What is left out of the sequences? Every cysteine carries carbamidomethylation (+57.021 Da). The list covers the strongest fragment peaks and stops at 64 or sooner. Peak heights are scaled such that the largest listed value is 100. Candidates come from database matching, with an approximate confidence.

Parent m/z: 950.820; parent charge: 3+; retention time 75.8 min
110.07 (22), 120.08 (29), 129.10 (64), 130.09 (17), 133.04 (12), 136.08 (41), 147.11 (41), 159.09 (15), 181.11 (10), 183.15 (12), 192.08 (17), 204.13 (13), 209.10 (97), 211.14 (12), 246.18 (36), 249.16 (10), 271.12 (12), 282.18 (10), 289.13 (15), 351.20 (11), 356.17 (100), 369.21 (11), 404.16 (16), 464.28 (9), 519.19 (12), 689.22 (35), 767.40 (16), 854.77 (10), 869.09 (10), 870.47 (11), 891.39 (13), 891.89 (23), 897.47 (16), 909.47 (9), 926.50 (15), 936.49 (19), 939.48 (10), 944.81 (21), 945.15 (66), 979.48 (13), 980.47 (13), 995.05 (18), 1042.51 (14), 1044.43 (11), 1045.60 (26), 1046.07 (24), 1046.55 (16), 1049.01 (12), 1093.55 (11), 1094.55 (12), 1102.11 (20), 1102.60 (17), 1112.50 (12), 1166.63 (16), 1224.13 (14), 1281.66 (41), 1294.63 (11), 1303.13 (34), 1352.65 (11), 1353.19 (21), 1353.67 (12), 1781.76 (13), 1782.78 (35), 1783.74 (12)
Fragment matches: 110.07 = immonium H, 129.10 = y1-H2O, 130.09 = y1-NH3, 133.04 = a1, 136.08 = immonium Y, 147.11 = y1, 246.18 = y2, 271.12 = b2-H2O, 289.13 = b2, 404.16 = b3, 519.19 = b4, 767.40 = y6, 854.77 = y21(3+), 926.50 = y15(2+), 936.49 = b15(2+), 944.81 = parent-H2O(3+), 945.15 = parent-NH3(3+), 979.48 = y8, 995.05 = y16(2+), 1042.51 = b17(2+), 1102.11 = y18(2+), 1112.50 = b9, 1166.63 = y19(2+), 1224.13 = y20(2+), 1281.66 = y21(2+), 1294.63 = b21-NH3(2+), 1303.13 = b21(2+), 1352.65 = b22(2+)
Candidate: CKDDELTHLYTLILRPDQTYEVK (secure)
Modified residues: only the fixed ones | Chemical formula: C126H200N32O41S | Calculated mass: 2849.4269 Da | From protein: Calreticulin (calr3a, Q6PE26) | Organism: Danio rerio | Residues the ladder does not order: C1-K2, L6-T7, Y10-R15, P16-D17, Q18-E21

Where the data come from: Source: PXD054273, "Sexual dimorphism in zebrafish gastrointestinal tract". Sample origin: Danio rerio. Experimental condition: material: gastrointestinal tract. The proteins had been digested by trypsin. Data were collected with HCD fragmentation on Q Exactive HF.